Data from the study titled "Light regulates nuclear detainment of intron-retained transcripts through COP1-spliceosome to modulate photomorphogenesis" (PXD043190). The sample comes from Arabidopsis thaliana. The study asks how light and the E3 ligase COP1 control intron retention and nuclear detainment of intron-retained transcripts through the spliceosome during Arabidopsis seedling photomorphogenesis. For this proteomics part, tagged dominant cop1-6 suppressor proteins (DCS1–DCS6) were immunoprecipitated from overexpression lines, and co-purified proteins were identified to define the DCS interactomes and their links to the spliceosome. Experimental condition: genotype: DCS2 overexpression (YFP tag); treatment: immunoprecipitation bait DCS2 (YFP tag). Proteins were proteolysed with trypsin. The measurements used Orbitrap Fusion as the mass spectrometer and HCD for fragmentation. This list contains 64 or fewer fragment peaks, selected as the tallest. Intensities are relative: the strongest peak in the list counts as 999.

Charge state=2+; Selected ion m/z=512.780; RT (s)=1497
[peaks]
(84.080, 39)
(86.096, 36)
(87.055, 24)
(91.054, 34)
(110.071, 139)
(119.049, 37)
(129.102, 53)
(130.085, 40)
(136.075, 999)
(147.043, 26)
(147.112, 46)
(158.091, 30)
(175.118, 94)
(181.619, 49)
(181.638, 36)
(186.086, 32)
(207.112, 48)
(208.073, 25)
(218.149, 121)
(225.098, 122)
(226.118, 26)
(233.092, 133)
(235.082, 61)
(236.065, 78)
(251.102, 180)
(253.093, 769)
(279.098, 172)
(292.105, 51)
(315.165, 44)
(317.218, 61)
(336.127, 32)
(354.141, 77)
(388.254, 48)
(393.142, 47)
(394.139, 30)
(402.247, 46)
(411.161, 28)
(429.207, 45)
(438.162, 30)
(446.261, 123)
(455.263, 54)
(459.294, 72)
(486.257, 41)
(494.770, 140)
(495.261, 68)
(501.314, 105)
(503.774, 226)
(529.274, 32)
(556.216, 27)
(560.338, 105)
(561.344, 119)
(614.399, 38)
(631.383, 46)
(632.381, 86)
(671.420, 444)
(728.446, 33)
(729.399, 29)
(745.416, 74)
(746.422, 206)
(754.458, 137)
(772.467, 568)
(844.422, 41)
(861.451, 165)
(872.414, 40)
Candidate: DHTGIVQVR (confident)
Modified residues: none
Calculated mass: 1023.5461 Da
Share of listed intensity explained: 45%
Cleavages seen: 7 of 8
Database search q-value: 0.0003
Residues the ladder does not order: Q7-V8
Annotation: {"175.118": "y(1)+", "402.247": "y(3)+", "501.314": "y(4)+", "614.399": "y(5)+", "671.420": "y(6)+", "772.467": "y(7)+", "455.263": "y(8)++", "253.093": "b(2)+", "354.141": "b(3)+", "411.161": "b(4)+", "158.091": "y(1)-NH3+", "754.458": "y(7)-H2O+", "446.261": "y(8)-H2O++", "235.082": "b(2)-H2O+", "336.127": "b(3)-H2O+", "225.098": "a(2)+", "503.774": "prec-H2O++", "86.096": "L/I immonium", "110.071": "H immonium"}